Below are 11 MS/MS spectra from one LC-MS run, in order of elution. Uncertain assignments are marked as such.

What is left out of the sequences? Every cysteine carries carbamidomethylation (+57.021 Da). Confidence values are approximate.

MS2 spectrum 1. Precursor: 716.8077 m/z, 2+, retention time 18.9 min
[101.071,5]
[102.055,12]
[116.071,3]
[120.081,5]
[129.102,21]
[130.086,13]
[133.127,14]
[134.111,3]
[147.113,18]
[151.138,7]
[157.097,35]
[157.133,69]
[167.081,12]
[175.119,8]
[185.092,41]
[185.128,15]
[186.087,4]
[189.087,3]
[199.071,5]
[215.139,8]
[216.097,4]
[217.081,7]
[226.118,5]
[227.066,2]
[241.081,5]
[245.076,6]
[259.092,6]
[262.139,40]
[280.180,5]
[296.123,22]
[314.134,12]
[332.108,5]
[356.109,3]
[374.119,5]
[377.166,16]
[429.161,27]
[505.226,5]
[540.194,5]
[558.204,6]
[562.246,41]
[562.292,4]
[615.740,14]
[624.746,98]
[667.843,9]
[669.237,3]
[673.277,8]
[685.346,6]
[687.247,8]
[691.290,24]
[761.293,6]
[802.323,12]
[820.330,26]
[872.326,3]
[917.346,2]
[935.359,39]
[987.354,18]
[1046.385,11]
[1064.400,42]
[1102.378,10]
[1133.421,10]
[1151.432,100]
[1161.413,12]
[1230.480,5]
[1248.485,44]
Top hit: ALPSEDEEGQDDK
ID confidence: secure, 99%
Bonds covered: 11 of 12
Peak annotations: 147.113 y1; 262.139 y2; 377.166 y3; 505.226 y4; 562.246 y5; 691.290 y6; 820.330 y7; 935.359 y8; 1064.400 y9; 1151.432 y10; 1248.485 y11; 624.746 y11^2+; 185.128 b2; 129.102 y1-H2O; 130.086 y1-NH3; 673.277 y6-H2O; 802.323 y7-H2O; 917.346 y8-H2O; 1046.385 y9-H2O; 1133.421 y10-H2O; 1230.480 y11-H2O; 615.740 y11-H2O^2+; 157.133 a2; 157.097 int PS-CO; 167.081 int PS-H2O; 185.092 int PS; 186.087 int GQ; 189.087 int SE-CO; 199.071 int SE-H2O; 217.081 int SE; 227.066 int ED-H2O; 241.081 int EE-H2O; 245.076 int ED; 259.092 int EE; 296.123 int PSE-H2O; 314.134 int PSE; 332.108 int SED; 356.109 int EDE-H2O; 374.119 int EDE; 429.161 int PSED; 558.204 int PSEDE; 687.247 int PSEDEE; 101.071 imm. Q; 102.055 imm. E

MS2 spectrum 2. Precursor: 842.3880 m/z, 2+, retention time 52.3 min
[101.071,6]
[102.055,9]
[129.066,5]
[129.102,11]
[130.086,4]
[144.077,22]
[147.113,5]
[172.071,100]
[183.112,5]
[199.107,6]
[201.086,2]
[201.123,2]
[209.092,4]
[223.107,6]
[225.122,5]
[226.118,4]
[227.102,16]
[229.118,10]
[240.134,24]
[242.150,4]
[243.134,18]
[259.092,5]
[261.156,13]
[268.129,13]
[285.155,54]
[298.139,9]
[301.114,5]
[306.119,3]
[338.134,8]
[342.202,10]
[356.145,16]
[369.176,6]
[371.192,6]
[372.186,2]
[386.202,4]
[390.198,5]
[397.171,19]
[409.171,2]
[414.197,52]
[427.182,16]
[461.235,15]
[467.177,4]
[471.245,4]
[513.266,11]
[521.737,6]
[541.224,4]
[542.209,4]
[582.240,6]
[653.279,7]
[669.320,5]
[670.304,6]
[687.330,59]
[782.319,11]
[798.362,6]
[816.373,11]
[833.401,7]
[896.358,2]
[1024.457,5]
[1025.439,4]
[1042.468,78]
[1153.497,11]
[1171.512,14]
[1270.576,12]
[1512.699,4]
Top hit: [Carbamyl]-QLEVEPEEPEAENK
ID confidence: secure, 99%
Bonds covered: 11 of 13
Peak annotations: 147.113 y1; 261.156 y2; 390.198 y3; 461.235 y4; 687.330 y6; 816.373 y7; 1042.468 y9; 521.737 y9^2+; 1171.512 y10; 1270.576 y11; 1512.699 y13; 172.071 b1; 285.155 b2; 414.197 b3; 513.266 b4; 129.102 y1-H2O; 130.086 y1-NH3; 372.186 y3-H2O; 669.320 y6-H2O; 670.304 y6-NH3; 798.362 y7-H2O; 1024.457 y9-H2O; 1025.439 y9-NH3; 1153.497 y10-H2O; 268.129 b2-NH3; 397.171 b3-NH3; 144.077 a1; 386.202 a3; 199.107 int EP-CO; 201.086 int EA; 201.123 int EV-CO; 209.092 int EP-H2O; 225.122 int LE-H2O; 227.102 int EP; 229.118 int EV; 243.134 int LE; 259.092 int EE; 298.139 int PEA; 338.134 int EPE-H2O; 342.202 int LEV; 356.145 int EPE; 427.182 int EPEA; 471.245 int LEVE; 541.224 int PEAEN; 582.240 int PEEPE; 653.279 int PEEPEA; 101.071 imm. Q; 102.055 imm. E

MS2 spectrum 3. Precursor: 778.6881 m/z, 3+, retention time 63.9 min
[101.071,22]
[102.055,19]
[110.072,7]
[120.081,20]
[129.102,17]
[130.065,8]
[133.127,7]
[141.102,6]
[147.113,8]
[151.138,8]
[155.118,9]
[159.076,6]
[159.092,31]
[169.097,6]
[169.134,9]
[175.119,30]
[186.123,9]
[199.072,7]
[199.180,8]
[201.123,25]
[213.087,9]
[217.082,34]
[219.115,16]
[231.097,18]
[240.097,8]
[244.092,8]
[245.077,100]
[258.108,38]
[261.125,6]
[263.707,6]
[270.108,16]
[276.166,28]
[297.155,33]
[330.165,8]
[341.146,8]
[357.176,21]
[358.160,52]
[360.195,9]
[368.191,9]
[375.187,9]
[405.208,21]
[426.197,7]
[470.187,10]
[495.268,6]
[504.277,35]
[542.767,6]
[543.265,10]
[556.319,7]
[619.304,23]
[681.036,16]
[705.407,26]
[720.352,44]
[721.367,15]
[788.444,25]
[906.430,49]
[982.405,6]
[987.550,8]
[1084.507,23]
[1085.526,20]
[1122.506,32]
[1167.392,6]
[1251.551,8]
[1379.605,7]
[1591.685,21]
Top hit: SSTVAPAQPDGAESEWTDVETR picked at isotope +1
ID confidence: probable, 90%
Bonds covered: 12 of 21
Peak annotations: 175.119 y1; 276.166 y2; 405.208 y3; 504.277 y4; 619.304 y5; 720.352 y6; 906.430 y7; 1122.506 y9; 1251.551 y10; 1379.605 y12; 1591.685 y14; 375.187 b4; 258.108 b3-H2O; 357.176 b4-H2O; 244.092 int DGA; 270.108 int PDG; 297.155 int PAQ; 330.165 int VET; 341.146 int QPD; 368.191 int APAQ; 470.187 int PDGAE; 101.071 imm. Q; 102.055 imm. E; 159.092 imm. W

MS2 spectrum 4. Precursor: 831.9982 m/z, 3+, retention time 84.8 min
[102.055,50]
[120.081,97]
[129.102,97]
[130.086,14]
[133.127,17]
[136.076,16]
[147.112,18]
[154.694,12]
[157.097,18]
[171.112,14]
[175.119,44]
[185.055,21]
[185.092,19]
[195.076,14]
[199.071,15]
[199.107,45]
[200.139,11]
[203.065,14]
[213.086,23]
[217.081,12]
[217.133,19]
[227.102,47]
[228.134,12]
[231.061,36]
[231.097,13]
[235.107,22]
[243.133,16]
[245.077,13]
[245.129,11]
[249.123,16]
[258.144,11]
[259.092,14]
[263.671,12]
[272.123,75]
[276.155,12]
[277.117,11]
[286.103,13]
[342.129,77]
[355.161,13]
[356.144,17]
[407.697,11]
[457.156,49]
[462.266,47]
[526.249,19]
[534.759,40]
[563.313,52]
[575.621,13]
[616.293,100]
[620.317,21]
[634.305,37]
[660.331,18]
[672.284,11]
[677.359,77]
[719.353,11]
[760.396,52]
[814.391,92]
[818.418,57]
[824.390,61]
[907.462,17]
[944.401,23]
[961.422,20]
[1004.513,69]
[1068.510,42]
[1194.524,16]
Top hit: GVDFESSEDDDDDPFM[Oxidation]NTSSLR
ID confidence: probable, 90%
Bonds covered: 8 of 21
Peak annotations: 175.119 y1; 462.266 y4; 563.313 y5; 677.359 y6; 824.390 y7; 1068.510 y9; 534.759 y9^2+; 157.097 b2; 272.123 b3; 660.331 y6-NH3; 760.396 y7-CH4SO; 907.462 y8-CH4SO; 1004.513 y9-CH4SO; 526.249 y9-NH3^2+; 129.102 a2; 102.055 imm. E; 120.081 imm. F

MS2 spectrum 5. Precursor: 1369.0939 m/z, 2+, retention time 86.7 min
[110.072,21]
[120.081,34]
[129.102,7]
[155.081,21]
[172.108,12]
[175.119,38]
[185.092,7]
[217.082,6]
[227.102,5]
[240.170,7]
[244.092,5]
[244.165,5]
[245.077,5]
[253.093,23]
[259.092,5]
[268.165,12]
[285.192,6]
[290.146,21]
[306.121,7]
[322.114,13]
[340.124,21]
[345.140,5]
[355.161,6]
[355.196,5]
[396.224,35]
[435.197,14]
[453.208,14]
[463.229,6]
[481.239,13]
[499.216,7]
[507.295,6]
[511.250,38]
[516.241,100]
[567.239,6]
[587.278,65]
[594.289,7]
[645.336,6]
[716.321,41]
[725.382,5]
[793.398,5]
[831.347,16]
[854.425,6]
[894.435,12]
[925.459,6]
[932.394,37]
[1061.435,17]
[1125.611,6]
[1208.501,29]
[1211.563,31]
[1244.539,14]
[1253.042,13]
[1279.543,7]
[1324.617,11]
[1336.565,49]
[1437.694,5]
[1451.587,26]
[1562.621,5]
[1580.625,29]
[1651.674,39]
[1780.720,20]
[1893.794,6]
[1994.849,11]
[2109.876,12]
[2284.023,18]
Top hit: GSSPGIQDTLEAEDGAFETDEAPEDR picked at isotope +1
ID confidence: probable, 90%
Bonds covered: 19 of 25
Peak annotations: 175.119 y1; 290.146 y2; 516.241 y4; 587.278 y5; 716.321 y6; 831.347 y7; 932.394 y8; 1061.435 y9; 1208.501 y10; 1279.543 y11; 1336.565 y12; 1451.587 y13; 1580.625 y14; 1651.674 y15; 1780.720 y16; 1893.794 y17; 1994.849 y18; 2109.876 y19; 1253.042 y23^2+; 499.216 y4-NH3; 1562.621 y14-H2O; 1244.539 y23-NH3^2+; 481.239 b6-H2O; 155.081 int PG; 185.092 int SP; 217.082 int DT; 227.102 int PE; 244.092 int QD; 245.077 int ED; 268.165 int PGI; 345.140 int QDT; 355.196 int SPGI; 396.224 int PGIQ; 511.250 int PGIQD; 120.081 imm. F

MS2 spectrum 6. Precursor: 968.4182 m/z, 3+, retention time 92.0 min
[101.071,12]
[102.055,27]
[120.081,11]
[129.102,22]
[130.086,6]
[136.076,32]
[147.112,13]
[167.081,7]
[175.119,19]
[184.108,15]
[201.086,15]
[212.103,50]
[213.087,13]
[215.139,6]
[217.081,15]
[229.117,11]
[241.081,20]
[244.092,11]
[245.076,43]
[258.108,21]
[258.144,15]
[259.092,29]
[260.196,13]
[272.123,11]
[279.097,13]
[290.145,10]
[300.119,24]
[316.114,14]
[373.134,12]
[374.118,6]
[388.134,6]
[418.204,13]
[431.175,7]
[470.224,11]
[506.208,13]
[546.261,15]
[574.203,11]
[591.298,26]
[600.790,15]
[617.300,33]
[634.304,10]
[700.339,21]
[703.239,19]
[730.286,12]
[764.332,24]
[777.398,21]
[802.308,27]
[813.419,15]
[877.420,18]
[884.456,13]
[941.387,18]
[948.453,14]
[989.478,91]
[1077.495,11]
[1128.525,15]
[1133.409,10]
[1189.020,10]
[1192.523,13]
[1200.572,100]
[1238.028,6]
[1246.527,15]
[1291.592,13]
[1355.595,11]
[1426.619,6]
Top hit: ADEEEEVSDEVDGAEVPNPDSVTDDLK
ID confidence: probable, 90%
Bonds covered: 11 of 26
Peak annotations: 147.112 y1; 260.196 y2; 591.298 y5; 777.398 y7; 989.478 y9; 1200.572 y11; 600.790 y11^2+; 316.114 b3; 574.203 b5; 703.239 b6; 802.308 b7; 1133.409 b10; 129.102 y1-H2O; 130.086 y1-NH3; 244.092 int DGA; 258.108 int GAE; 272.123 int VDG; 300.119 int PDS; 373.134 int DGAE; 374.118 int DEE; 388.134 int EEE; 431.175 int EVSD; 102.055 imm. E

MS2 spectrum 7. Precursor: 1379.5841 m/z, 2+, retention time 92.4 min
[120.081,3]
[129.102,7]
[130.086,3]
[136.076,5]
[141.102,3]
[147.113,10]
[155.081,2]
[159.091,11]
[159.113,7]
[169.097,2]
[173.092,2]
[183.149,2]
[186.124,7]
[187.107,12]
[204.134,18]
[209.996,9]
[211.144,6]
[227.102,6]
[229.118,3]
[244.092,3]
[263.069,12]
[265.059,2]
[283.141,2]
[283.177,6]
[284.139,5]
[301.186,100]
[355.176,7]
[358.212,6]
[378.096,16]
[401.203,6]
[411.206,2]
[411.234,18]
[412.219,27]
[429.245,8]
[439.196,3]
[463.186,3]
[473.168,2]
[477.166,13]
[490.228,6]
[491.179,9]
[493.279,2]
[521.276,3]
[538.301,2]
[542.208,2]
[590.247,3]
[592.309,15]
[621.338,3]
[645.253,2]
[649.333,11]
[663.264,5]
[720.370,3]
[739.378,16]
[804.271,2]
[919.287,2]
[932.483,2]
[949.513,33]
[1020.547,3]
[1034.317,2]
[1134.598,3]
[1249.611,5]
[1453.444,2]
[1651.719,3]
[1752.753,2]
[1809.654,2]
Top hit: SVVDM[Oxidation]DLDDTDDGDDNAPLFYQPGK
ID confidence: secure, 99%
Bonds covered: 15 of 24
Peak annotations: 147.113 y1; 204.134 y2; 301.186 y3; 429.245 y4; 592.309 y5; 739.378 y6; 949.513 y8; 1020.547 y9; 1134.598 y10; 1249.611 y11; 1651.719 y15; 1752.753 y16; 187.107 b2; 401.203 b4; 663.264 b6; 1809.654 b17; 129.102 y1-H2O; 130.086 y1-NH3; 186.124 y2-H2O; 283.177 y3-H2O; 411.234 y4-H2O; 412.219 y4-NH3; 932.483 y8-NH3; 169.097 b2-H2O; 645.253 b6-H2O; 159.113 a2; 155.081 int PG; 183.149 int PL-CO; 211.144 int PL; 229.118 int DL; 263.069 int DM[Oxidation]; 283.141 int NAP; 358.212 int PLF; 378.096 int DM[Oxidation]D; 439.196 int FYQ; 477.166 int VDM[Oxidation]D; 491.179 int DM[Oxidation]DL; 521.276 int PLFY; 649.333 int PLFYQ; 120.081 imm. F; 136.076 imm. Y

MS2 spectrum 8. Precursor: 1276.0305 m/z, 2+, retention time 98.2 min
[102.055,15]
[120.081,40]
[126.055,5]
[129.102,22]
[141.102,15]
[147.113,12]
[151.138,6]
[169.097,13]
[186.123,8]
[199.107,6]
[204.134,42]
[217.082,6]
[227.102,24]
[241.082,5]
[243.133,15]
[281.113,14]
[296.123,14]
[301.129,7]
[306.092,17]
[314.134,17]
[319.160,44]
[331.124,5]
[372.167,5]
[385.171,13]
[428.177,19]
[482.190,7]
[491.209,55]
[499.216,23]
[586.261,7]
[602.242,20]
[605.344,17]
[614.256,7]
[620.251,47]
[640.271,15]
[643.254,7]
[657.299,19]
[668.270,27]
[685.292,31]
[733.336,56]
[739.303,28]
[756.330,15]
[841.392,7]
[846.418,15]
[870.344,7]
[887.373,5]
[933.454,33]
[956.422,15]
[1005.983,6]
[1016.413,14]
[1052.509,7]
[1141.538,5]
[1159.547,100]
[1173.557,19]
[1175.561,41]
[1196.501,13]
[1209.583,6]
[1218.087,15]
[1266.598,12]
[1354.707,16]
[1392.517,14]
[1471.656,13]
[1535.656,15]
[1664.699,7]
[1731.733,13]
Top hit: APSENWAMEGGM[Oxidation]DPESLLEGDDGK
ID confidence: secure, 99%
Bonds covered: 16 of 23
Peak annotations: 147.113 y1; 204.134 y2; 319.160 y3; 491.209 y5; 620.251 y6; 733.336 y7; 846.418 y8; 933.454 y9; 1159.547 y11; 1535.656 y15; 1664.699 y16; 169.097 b2; 385.171 b4; 499.216 b5; 685.292 b6; 756.330 b7; 887.373 b8; 1016.413 b9; 1392.517 b13; 129.102 y1-H2O; 186.123 y2-H2O; 602.242 y6-H2O; 1141.538 y11-H2O; 1471.656 y15-CH4SO; 1731.733 y17-CH4SO; 482.190 b5-NH3; 668.270 b6-NH3; 739.303 b7-NH3; 870.344 b8-NH3; 141.102 a2; 657.299 a6; 199.107 int PE-CO; 217.082 int SE; 227.102 int PE; 243.133 int LE; 296.123 int PSE-H2O; 301.129 int NW; 314.134 int PSE; 331.124 int SEN; 372.167 int NWA; 428.177 int PSEN; 614.256 int PSENW; 102.055 imm. E

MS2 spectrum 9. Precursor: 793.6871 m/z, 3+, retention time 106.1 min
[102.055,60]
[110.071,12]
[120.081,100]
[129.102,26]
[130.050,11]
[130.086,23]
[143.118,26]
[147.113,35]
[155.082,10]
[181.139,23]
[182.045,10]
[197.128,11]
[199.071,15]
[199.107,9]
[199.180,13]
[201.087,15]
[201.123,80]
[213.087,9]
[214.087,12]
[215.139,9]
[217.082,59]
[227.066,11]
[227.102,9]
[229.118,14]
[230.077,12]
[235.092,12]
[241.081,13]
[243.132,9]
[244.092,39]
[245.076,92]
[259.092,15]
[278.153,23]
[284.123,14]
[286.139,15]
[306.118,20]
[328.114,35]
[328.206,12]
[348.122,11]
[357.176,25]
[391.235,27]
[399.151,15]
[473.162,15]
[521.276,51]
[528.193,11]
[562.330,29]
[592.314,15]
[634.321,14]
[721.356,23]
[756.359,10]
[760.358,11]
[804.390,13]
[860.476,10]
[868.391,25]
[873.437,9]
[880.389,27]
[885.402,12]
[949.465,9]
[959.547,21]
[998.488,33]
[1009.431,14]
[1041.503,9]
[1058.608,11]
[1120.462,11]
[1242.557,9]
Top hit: NEIQN[Deamidated]RLEEDQEDMNELMK
ID confidence: favoured, 65%
Other possibilities: NEIQ[Deamidated]NRLEEDQEDMNELMK - outside chance, 30%
Peak annotations under the best match: 147.113 y1; 278.153 y2; 391.235 y3; 634.321 y5; 880.389 y7; 1009.431 y8; 244.092 b2; 357.176 b3; 756.359 b6; 998.488 b8; 1242.557 b10; 129.102 y1-H2O; 130.086 y1-NH3; 1120.462 y9-NH3; 227.066 b2-NH3; 102.055 imm. E

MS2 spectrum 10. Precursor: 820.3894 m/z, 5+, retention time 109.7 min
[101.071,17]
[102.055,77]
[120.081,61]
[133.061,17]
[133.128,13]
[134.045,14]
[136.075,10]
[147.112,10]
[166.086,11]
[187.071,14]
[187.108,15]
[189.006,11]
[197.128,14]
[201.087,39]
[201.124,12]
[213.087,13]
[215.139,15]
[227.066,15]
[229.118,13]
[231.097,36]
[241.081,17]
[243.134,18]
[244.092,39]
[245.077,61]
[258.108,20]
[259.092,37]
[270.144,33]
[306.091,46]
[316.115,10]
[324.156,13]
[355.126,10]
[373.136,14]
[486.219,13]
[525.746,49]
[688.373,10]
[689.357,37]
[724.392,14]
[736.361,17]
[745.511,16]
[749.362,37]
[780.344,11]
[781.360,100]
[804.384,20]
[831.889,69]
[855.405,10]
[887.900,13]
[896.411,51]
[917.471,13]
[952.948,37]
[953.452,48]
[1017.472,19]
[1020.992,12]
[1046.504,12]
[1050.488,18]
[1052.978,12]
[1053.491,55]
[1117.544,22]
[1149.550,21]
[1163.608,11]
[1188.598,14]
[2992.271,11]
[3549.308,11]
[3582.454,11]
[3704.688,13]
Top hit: VSTPPELLQEDQLGEDELAELETPM[Oxidation]EAAELDEQREK
ID confidence: probable, 90%
Bonds covered: 15 of 35
Peak annotations: 147.112 y1; 689.357 y5; 804.384 y6; 917.471 y7; 1046.504 y8; 1117.544 y9; 1188.598 y10; 781.360 y13^2+; 831.889 y14^2+; 896.411 y15^2+; 952.948 y16^2+; 1017.472 y17^2+; 1052.978 y18^2+; 187.108 b2; 724.392 b7; 749.362 y13-CH4SO^2+; 887.900 y15-NH3^2+; 1020.992 y18-CH4SO^2+; 270.144 b3-H2O; 324.156 int PPE; 355.126 int QED-H2O; 373.136 int QED; 486.219 int LQED; 101.071 imm. Q; 102.055 imm. E; 953.452 y16^2+ isotope

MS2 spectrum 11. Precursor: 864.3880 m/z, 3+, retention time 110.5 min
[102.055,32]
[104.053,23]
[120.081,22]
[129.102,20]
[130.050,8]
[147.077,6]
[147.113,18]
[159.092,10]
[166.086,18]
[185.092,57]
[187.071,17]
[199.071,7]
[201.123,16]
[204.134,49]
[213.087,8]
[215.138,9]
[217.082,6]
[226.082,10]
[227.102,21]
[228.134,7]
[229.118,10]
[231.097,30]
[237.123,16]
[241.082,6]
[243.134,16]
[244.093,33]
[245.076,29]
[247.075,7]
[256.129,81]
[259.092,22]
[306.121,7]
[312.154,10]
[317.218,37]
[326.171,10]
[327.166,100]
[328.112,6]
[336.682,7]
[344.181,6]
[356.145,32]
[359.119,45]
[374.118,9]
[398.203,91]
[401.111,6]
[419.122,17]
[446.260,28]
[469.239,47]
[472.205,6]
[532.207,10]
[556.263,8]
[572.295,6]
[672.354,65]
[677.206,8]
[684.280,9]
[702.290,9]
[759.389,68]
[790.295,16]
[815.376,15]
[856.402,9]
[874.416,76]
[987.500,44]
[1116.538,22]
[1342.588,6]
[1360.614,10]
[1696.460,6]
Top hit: NEDLTELLN[Deamidated]GMDEELDSPEELGK
ID confidence: secure, 98%
Bonds covered: 15 of 22
Peak annotations: 147.113 y1; 204.134 y2; 317.218 y3; 446.260 y4; 672.354 y6; 336.682 y6^2+; 759.389 y7; 874.416 y8; 987.500 y9; 1116.538 y10; 1360.614 y12; 244.093 b2; 359.119 b3; 472.205 b4; 702.290 b6; 815.376 b7; 129.102 y1-H2O; 856.402 y8-H2O; 1342.588 y12-H2O; 226.082 b2-H2O; 684.280 b6-H2O; 185.092 int SP; 201.123 int DL-CO; 213.087 int TE-H2O; 215.138 int LT; 217.082 int ED-CO; 227.102 int PE; 229.118 int DL; 231.097 int TE; 241.082 int EE-H2O; 243.134 int EL; 245.076 int ED; 247.075 int MD; 259.092 int EE; 326.171 int LTE-H2O; 344.181 int LTE; 356.145 int PEE; 374.118 int DEE; 419.122 int N[Deamidated]GMD; 102.055 imm. E; 104.053 imm. M

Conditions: In terms of species, the sample is from Homo sapiens. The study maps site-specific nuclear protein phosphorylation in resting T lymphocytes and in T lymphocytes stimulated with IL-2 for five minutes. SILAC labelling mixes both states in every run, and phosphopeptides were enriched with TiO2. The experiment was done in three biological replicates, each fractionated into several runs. Experimental condition: material: T lymphocyte nuclei; extract: TiO2 phosphopeptide enrichment; silac mix: resting vs IL-2 stimulated 5 min. Protease for the digest: trypsin. Fragmented using HCD.